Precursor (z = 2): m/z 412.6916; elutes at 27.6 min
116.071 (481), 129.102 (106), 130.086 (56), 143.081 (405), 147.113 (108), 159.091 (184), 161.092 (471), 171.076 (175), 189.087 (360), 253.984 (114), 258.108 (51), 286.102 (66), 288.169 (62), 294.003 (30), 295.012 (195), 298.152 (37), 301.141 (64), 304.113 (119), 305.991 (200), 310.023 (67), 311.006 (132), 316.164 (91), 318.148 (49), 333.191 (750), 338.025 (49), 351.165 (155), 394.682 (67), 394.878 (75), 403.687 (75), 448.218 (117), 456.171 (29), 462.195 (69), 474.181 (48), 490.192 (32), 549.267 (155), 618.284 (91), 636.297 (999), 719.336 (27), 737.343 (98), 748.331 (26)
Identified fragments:
m/z 147.113: y1+
m/z 333.191: y2+
m/z 448.218: y3+
m/z 549.267: y4+
m/z 636.297: y5+
m/z 737.343: y6+
m/z 189.087: b2+
m/z 129.102: y1-H2O+
m/z 130.086: y1-NH3+
m/z 316.164: y2-NH3+
m/z 618.284: y5-H2O+
m/z 719.336: y6-H2O+
m/z 171.076: b2-H2O+
m/z 258.108: b3-H2O+
m/z 474.181: b5-H2O+
m/z 161.092: a2+
m/z 403.687: parent-H2O++
m/z 286.102: STD-H2O internal
m/z 304.113: STD internal
m/z 490.192: STDW internal
m/z 159.091: immonium W
Sequence: STSTDWK [confident, 99%]
Calculated monoisotopic mass: 823.3712 Da | Precursor mass error: -3.1 ppm | Bond coverage: 6 of 6 | Protein: ADP-ribose glycohydrolase MACROD1 (MACROD1, Q9BQ69) | Position in protein: 90-96 | Taxon: Homo sapiens

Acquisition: The material is from Homo sapiens. Ions fragmented via HCD.